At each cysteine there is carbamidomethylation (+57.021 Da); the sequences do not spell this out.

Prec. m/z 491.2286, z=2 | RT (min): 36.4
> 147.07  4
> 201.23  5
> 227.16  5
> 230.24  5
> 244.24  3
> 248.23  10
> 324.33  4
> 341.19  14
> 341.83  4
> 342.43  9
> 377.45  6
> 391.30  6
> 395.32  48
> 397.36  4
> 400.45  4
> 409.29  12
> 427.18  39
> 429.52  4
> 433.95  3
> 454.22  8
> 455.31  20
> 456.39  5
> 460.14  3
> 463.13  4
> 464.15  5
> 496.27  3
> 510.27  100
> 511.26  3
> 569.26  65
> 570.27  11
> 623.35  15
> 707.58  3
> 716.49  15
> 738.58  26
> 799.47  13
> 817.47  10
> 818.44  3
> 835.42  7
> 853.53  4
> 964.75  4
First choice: QDDIDFTK (very high)
Mods: none; Theoretical neutral mass: 980.4451 Da; Mass error: -2.5 ppm; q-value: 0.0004; Species: Drosophila melanogaster; Precursor neutral mass: 980.443 Da; Order not fixed by the main ion series: none
Assignments: y4 at 510.27, b5-H2O at 569.26, y3 at 395.32, y7²⁺ at 427.18, y6 at 738.58, b4-NH3 at 455.31, b6-H2O at 716.49, y5 at 623.35, b3-H2O at 341.19, y2 at 248.23, b7-H2O at 817.47, b4-H2O at 454.22, b4-NH3 13C at 456.39, y2-H2O at 230.24, b2-NH3 at 227.16, y1 at 147.07, y7 at 853.53, y4 13C at 511.26, b2 at 244.24

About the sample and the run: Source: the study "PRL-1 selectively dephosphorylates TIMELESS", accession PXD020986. The sample under study is from Drosophila melanogaster. Conditions of this sample: strain: S2; material: cells, immunoprecipitated gel band. Cleaved with trypsin. The peptide ions were fragmented by CID; the mass spectrometer was LTQ Orbitrap Elite. Fragment m/z values are accurate only to about 0.5.